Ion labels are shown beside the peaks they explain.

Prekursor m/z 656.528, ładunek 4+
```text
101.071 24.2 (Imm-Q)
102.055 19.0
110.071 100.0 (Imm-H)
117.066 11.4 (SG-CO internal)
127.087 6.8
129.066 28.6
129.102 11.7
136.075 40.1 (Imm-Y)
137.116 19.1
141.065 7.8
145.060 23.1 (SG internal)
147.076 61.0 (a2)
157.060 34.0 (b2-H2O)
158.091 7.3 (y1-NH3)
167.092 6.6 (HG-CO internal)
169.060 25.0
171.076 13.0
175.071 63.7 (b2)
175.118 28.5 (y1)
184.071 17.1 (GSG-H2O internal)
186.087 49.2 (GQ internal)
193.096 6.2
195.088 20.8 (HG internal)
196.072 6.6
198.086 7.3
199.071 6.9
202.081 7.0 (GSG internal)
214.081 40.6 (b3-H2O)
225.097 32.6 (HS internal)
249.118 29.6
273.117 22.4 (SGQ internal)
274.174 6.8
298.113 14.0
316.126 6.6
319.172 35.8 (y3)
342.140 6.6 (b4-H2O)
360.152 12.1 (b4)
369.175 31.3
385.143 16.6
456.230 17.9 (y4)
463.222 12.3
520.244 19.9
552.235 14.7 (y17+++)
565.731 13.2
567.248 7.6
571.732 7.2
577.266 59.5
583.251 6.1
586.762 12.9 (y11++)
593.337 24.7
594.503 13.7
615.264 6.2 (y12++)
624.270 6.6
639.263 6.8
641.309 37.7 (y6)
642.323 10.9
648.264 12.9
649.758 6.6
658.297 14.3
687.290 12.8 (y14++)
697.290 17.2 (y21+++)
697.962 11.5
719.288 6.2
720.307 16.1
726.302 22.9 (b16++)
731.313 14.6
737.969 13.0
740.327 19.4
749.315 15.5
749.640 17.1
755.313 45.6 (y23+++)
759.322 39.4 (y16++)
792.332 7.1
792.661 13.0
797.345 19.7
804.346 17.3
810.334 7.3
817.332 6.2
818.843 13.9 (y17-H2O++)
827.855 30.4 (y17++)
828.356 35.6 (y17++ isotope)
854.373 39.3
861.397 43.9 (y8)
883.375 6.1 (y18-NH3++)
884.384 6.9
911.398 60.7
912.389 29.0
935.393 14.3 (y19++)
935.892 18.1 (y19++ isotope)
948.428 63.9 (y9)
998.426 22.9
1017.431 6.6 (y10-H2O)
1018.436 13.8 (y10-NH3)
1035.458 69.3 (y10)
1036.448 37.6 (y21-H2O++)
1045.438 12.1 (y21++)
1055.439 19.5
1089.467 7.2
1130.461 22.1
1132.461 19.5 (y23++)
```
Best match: SSGQSSGYSQHGSGSGHSSGYGQHGSR
Conf.: high, 99%
Elemental formula: C103H151N39O43; Explained intensity: 59%; From protein: Hornerin (HRNR, Q86YZ3); Protein positions: 237-263; Order not fixed by the main ion series: G3-Q4, G7-Y8, S9-Q10, G12-S13, G14-S15, G20-Y21, G22-Q23, G25-S26

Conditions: The biological source of the sample is Homo sapiens. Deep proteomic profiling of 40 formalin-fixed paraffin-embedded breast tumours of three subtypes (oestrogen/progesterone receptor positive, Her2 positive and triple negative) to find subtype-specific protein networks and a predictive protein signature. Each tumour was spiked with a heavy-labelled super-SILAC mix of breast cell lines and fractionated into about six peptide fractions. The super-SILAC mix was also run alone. Fragmentation was carried out by HCD.